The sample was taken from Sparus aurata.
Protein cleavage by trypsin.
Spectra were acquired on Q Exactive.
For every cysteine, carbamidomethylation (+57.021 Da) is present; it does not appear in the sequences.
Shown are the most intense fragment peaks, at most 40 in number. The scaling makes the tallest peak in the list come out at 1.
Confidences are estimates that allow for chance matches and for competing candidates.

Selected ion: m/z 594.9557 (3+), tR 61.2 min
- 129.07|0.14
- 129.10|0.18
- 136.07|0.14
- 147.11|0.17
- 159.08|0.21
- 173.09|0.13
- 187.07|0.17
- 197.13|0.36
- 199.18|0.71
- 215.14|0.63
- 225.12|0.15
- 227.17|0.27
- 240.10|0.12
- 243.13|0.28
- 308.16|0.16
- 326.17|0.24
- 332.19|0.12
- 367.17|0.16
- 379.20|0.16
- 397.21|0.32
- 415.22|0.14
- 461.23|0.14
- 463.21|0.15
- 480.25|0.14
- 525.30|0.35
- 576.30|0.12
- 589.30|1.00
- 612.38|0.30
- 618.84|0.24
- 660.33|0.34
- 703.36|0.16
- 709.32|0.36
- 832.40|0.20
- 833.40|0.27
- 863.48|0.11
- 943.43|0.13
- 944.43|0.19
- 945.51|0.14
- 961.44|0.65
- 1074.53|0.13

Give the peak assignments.
147.11 y1 +K; 463.21 y4 +DNS; 576.30 y5 +L; 833.40 y7 +EQ; 367.17 b4; 480.25 b5 +I; 709.32 b7 +DN; 129.10 y1-H2O; 944.43 y8-NH3

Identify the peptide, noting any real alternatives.
HSAAIDNLQEQLDNSK 0.90

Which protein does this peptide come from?
Myosin-10-like (myh14, A0A671X9Y8), residues 1261 to 1276.

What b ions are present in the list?
b4, b5 and b7.

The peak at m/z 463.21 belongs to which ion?
The signal at m/z 463.21 corresponds to y4, namely the last 4 residues (DNSK), charge 1+.

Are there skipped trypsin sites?
No.